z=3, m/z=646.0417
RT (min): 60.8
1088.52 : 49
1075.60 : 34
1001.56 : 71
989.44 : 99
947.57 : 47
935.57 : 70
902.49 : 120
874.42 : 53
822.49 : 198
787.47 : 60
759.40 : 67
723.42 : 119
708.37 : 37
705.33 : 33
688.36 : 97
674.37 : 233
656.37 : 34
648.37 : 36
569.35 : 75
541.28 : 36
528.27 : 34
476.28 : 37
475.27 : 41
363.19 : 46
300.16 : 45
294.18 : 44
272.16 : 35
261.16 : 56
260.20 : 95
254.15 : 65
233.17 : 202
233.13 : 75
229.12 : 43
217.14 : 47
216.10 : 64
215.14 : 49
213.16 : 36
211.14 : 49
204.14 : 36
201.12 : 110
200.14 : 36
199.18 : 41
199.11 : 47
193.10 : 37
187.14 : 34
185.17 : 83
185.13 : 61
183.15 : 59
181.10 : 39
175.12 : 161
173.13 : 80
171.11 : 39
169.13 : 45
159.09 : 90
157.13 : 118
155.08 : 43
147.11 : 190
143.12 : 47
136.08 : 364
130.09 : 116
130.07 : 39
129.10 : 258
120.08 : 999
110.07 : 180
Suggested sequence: KNVNLPGVIVDLPTLTDK
Match confidence: 99%
Other possibilities: n/a
Modifications: none
Precursor error: -0.4 ppm
Explained intensity: 29%
Bond coverage: 10 of 17
Organism: Triticum aestivum
Measured neutral mass: 1935.103 Da
Residues whose order the peaks leave open: K1-L5, P6-G7, P13-T14, T16-D17
Peak identities: y(1)-H2O+ (129.10) | y(6)+ (674.37) | b(8)+ (822.49) | y(1)+ (147.11) | y(8)+ (902.49) | b(7)+ (723.42) | y(1)-NH3+ (130.09) | b(5)+ (569.35) | y(9)+ (1001.56) | b(9)+ (935.57) | internal PGV (254.15) | y(7)+ (787.47) | y(3)+ (363.19) | y(4)+ (476.28) | internal PTLTD (528.27) | y(6)-H2O+ (656.37)

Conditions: Cleavage enzyme: trypsin. Acquired with HCD fragmentation.